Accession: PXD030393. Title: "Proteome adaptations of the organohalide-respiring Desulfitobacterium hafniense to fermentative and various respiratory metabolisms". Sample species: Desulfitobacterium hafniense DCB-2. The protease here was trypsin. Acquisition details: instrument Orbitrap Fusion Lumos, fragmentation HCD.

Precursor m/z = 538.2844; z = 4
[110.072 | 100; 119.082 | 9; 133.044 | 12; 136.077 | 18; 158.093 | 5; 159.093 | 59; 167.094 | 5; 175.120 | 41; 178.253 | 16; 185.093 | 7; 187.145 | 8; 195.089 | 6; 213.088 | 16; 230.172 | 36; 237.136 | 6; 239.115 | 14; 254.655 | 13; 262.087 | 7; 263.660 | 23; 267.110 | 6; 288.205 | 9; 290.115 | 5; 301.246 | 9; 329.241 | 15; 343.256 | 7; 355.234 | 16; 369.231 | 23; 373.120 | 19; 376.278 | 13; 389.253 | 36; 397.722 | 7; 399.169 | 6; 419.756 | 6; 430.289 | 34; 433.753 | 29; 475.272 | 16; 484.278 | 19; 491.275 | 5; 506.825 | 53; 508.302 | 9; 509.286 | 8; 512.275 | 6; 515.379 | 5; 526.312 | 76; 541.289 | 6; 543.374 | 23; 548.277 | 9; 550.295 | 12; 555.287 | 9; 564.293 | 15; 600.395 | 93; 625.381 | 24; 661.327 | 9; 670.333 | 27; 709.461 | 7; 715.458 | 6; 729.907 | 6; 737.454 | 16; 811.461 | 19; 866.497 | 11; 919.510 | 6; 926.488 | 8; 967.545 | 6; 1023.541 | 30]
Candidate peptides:
1. (tmt)-VTLGHETC(cam)PDWVHTLR (99%)
Modifications: a TMT 6/10/11-plex tag on the N-terminus and carbamidomethylation on C8
Chemical formula: C92[13C]4H149N26[15N]O27S
Precursor error: +6.7 ppm
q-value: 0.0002
Organism: Desulfitobacterium hafniense
Identified fragments: imm(H) = 110.07, b4 = 600.40, y4 = 526.31, imm(W) = 159.09, y1 = 175.12, y3 = 389.25, intact tag = 230.17, b2 = 430.29, y8 = 1023.54, b6(2+) = 433.75, b10(2+) = 670.33, y5 = 625.38, b5(2+) = 369.23, y4(2+) = 263.66, b3 = 543.37, y6 = 811.46, b7(2+) = 484.28, C(cam)PD internal = 373.12, PD internal = 213.09, b7-18(2+) = 475.27, b5 = 737.45, b1 = 329.24, b8(2+) = 564.29, HT internal = 239.12, y4-18(2+) = 254.66, imm(C(cam)) = 133.04, b6 = 866.50, b10-18(2+) = 661.33, y4-18 = 508.30, b8-18(2+) = 555.29, a1 = 301.25, y2 = 288.21, y7 = 926.49, y4-17 = 509.29, PD-28 internal = 185.09, TC(cam) internal = 262.09, y6-17(2+) = 397.72, a5 = 709.46, GH internal = 195.09, VH internal = 237.14, PDW internal = 399.17, b7 = 967.55, HE internal = 267.11, y8(2+) = 512.28, a3 = 515.38, GH-28 internal = 167.09, y1-17 = 158.09